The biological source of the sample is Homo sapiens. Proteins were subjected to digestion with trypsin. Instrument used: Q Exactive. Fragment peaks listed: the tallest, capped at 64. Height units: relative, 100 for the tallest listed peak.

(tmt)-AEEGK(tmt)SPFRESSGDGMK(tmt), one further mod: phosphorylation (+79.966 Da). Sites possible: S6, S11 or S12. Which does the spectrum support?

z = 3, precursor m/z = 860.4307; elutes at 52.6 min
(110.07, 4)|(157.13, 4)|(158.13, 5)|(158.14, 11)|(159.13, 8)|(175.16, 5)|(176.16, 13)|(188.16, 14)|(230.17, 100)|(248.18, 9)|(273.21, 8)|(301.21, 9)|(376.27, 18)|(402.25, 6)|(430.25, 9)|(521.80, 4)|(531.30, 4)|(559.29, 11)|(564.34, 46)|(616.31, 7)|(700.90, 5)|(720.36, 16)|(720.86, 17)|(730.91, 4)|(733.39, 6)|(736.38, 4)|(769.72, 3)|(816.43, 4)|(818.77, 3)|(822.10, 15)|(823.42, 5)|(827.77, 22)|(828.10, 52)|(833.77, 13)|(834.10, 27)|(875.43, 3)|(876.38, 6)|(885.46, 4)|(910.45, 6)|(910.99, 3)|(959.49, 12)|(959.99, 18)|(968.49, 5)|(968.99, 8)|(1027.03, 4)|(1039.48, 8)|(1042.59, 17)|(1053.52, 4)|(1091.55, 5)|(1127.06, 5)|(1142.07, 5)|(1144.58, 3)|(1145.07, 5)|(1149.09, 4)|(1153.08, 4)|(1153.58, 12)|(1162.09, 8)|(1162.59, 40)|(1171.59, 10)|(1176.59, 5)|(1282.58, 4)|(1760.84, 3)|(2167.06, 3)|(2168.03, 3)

y11++ at 720.36, y7+ at 910.45 and y8+ at 1039.48: consistent with S6, not with S11. S6 fits y11++ at 720.36, y7+ at 910.45 and y8+ at 1039.48; the alternative, S12, fails to. The site is S6: (tmt)-AEEGK(tmt)S(ph)PFRESSGDGMK(tmt).

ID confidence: almost certain
Ion assignments:
cleaved tag	230.17
precursor-H3PO4+++ iso1	828.10
y3+	564.34
precursor-H3PO4+++	827.77
y1+	376.27
b14-H3PO4++ iso1	959.99
b6-H3PO4+	1042.59
y11++ iso1	720.86
y11++	720.36
b14-H3PO4++	959.49
b3+	559.29
b2+	430.25
b1+	301.21
y8+	1039.48
a1+	273.21
b4+	616.31
a2+	402.25
y7+	910.45
y6+	823.42
b6-H3PO4++	521.80
b16-H3PO4++	1053.52
y5+	736.38
a3+	531.30